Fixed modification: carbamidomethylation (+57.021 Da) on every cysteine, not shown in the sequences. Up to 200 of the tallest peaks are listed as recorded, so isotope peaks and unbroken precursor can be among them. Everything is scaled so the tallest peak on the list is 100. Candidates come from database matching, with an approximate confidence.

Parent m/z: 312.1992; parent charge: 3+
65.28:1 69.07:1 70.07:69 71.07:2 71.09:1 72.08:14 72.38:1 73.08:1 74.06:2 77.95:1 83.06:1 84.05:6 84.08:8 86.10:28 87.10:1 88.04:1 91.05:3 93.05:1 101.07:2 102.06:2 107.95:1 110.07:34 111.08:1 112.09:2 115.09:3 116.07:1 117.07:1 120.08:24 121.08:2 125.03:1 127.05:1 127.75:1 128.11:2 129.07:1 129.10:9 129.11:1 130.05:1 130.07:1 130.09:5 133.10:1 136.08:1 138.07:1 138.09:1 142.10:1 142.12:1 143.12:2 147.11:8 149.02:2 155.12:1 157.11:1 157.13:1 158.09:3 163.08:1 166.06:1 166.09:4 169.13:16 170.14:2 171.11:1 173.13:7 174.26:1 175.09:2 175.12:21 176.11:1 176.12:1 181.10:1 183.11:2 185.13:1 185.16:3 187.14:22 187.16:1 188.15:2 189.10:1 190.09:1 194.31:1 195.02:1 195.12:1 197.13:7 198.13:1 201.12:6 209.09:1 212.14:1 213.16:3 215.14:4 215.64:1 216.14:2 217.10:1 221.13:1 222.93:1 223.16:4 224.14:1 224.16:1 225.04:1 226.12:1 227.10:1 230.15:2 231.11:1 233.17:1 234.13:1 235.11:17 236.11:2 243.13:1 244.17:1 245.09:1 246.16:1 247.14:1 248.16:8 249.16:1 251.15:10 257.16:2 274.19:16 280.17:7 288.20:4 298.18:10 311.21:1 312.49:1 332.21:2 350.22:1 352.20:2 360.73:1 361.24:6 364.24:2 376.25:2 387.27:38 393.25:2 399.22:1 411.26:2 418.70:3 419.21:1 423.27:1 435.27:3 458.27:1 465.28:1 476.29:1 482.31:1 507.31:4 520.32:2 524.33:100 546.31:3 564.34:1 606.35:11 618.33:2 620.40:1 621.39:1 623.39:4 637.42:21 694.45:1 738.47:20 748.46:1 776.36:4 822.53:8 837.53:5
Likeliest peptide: PVTIHLVR
Reliability: very strong, 99%
Calculated monoisotopic mass: 933.5760 Da
Error: -0.2 ppm
Explained intensity: 70%
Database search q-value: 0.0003
Protein: Phosphoglycerate mutase family protein (BJF96_g2764, A0A444RTC0)
Location: 2-9
Species: Verticillium dahliae
Order taken from the database: none
Matched peaks: 175.12 is y1; 274.19 is y2; 387.27 is y3; 524.33 is y4; 637.42 is y5; 738.47 is y6; 837.53 is y7; 197.13 is b2; 298.18 is b3; 411.26 is b4; 157.11 is y1-H2O; 158.09 is y1-NH3; 257.16 is y2-NH3; 507.31 is y4-NH3; 360.73 is y6-H2O++; 280.17 is b3-H2O; 393.25 is b4-H2O; 169.13 is a2; 173.13 is internal VT-CO; 183.11 is internal VT-H2O; 185.16 is internal LV-CO; 187.14 is internal TI-CO; 201.12 is internal VT; 213.16 is internal LV; 215.14 is internal TI; 223.16 is internal IH-CO; 251.15 is internal IH; 350.22 is internal HLV; 352.20 is internal TIH; 364.24 is internal IHL; 465.28 is internal TIHL; 70.07 is immonium P; 72.08 is immonium V; 74.06 is immonium T; 86.10 is immonium L/I; 110.07 is immonium H; 112.09 is immonium R-NH3; 129.11 is immonium R; 71.07 is immonium P M+1; 73.08 is immonium V M+1; 87.10 is immonium L/I M+1; 111.08 is immonium H M+1; 170.14 is a2 M+1; 176.12 is y1 M+1; 188.15 is internal TI-CO M+1; 224.16 is internal IH-CO M+1

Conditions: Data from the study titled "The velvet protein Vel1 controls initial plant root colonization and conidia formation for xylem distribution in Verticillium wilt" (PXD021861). The specimen is from Verticillium dahliae JR2. Protease used: trypsin. The mass spectrometer was Q Exactive HF. Fragments with a clear isotope pattern were recalculated as singly charged ions.